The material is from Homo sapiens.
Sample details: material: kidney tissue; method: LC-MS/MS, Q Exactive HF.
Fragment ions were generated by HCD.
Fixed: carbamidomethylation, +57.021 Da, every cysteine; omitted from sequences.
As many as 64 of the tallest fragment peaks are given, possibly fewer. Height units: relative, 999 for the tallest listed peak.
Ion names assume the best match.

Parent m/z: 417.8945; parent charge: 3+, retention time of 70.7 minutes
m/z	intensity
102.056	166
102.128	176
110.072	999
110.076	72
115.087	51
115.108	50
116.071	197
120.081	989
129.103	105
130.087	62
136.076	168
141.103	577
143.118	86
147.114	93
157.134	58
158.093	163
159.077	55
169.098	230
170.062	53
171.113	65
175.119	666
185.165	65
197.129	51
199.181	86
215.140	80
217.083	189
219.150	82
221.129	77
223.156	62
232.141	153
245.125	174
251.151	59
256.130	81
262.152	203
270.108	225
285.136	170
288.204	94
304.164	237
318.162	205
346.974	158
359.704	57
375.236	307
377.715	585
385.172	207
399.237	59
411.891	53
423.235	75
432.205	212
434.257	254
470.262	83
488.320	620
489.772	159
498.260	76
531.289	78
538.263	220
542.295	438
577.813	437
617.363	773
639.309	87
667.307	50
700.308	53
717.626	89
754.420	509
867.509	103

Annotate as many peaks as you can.
102.06 = imm. E, 110.07 = imm. H, 141.10 = a2, 158.09 = y1-NH3, 159.08 = internal-AS, 169.10 = b2, 175.12 = y1, 217.08 = internal-SE, 223.16 = internal-LH-CO, 245.13 = y2-NH3, 251.15 = internal-LH, 256.13 = b3, 262.15 = y2, 318.16 = b6++, 375.24 = y3, 377.72 = y6++, 385.17 = b4, 411.89 = parent-H2O+++, 434.26 = y7++, 470.26 = a5, 488.32 = y4, 489.77 = y8-H2O++, 498.26 = b5, 542.30 = y9++, 577.81 = y10++, 617.36 = y5, 754.42 = y6, 867.51 = y7

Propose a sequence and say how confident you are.
PASELHELLSR
Match probability: 0.99

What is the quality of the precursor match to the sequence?
The calculated m/z comes out at 417.8946, for an error of -0.2 ppm.

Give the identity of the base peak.
The peak at m/z 110.072 is assigned to imm. H, which represents the immonium ion of histidine.

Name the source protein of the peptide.
Serine/threonine-protein phosphatase 2A 56 kDa regulatory subunit beta isoform (PPP2R5B, Q15173), residues 69 to 79.